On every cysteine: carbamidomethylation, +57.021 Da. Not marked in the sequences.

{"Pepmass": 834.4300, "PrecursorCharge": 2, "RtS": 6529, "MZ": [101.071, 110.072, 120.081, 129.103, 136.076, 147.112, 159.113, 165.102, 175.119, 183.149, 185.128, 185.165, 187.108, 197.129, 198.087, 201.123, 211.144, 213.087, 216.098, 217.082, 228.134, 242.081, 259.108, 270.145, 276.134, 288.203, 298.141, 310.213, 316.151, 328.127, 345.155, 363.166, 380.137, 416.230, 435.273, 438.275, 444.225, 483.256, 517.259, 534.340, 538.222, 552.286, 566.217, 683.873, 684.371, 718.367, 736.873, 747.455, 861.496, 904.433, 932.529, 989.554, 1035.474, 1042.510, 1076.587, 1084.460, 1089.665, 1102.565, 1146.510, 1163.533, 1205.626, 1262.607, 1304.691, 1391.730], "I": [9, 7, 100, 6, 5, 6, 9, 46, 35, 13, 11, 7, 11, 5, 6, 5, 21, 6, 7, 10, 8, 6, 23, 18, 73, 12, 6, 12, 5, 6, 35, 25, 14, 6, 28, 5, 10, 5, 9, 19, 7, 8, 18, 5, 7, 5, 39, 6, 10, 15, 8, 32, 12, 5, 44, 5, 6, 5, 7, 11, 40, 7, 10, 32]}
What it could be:
1. FQSVESGANNVVFIR as its M+1 isotope	probable
Modified residues: none | Bond coverage: 12 of 14 | Protein: THUMP domain-containing protein 1 (THUMPD1, Q9NXG2) | Position in protein: 117-131 | Neutral mass: 1666.845 Da (M+1 peak)
Fragment annotation: imm Q (101.07) | imm F (120.08) | internal-SV-CO (159.11) | y1 (175.12) | internal-SV (187.11) | internal-QS-H2O (198.09) | internal-QS (216.10) | internal-ES (217.08) | b2-NH3 (259.11) | b2 (276.13) | y2 (288.20) | internal-SVE-H2O (298.14) | internal-SVE (316.15) | b3-H2O (345.16) | b3 (363.17) | y3 (435.27) | b4-H2O (444.23) | y4 (534.34) | y6 (747.46) | y7 (861.50) | y8 (932.53) | y9 (989.55) | y10 (1076.59) | y11 (1205.63) | y12 (1304.69) | y13 (1391.73)

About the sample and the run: Biological source: Homo sapiens. The sample: material: prostate tissue, formalin-fixed paraffin-embedded; method: Super-SILAC spike-in standard, SAX fractionation, Q Exactive; extract: whole cell protein extract, FASP digest. The peptides come from proteins digested with trypsin. Tandem mass spectra were obtained by HCD.